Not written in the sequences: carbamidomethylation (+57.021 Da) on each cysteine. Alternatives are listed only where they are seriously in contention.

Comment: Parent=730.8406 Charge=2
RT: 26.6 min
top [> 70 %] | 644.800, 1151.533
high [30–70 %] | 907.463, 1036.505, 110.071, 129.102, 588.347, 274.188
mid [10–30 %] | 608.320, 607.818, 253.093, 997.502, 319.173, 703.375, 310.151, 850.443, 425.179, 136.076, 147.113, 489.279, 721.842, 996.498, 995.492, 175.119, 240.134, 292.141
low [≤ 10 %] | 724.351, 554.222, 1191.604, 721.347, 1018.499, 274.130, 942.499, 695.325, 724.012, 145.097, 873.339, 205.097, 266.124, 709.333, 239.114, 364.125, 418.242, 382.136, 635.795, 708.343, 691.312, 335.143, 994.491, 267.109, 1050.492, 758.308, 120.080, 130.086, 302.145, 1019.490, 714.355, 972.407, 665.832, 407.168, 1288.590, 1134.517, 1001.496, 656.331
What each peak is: imm. H = 110.071, imm. F = 120.080, a2 = 145.097, y1 = 175.119, GF internal = 205.097, TH internal = 239.114, HD internal = 253.093, b3-H2O = 292.141, y3-NH3 = 302.145, b3 = 310.151, y3 = 319.173, HDE-H2O internal = 364.125, HDE internal = 382.136, b4-H2O = 407.168, y4 = 418.242, b4 = 425.179, y5 = 489.279, b5 = 554.222, y6 = 588.347, y12-H2O 2+ = 635.795, y12 2+ = 644.800, y13 2+ = 695.325, y7 = 703.375, prec-H2O 2+ = 721.842, b7 = 758.308, y8 = 850.443, b8 = 873.339, y9 = 907.463, b9 = 972.407, y10-H2O = 1018.499, y10 = 1036.505, y11-NH3 = 1134.517, y11 = 1151.533, y12 = 1288.590
Hits: {"ATHDEGFDVAVGSR": "confident"}
Share of listed intensity explained: 65%
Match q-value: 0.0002
Cleavage: one end was not made by the enzyme
Residues whose order the peaks leave open: G12-S13

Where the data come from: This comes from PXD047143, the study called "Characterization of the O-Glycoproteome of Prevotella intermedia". Origin (species): Prevotella intermedia ATCC 25611 = DSM 20706. Sample conditions: strain: ATCC 25611. The digest was prepared with trypsin. Tandem mass spectra were obtained on Orbitrap Fusion Lumos.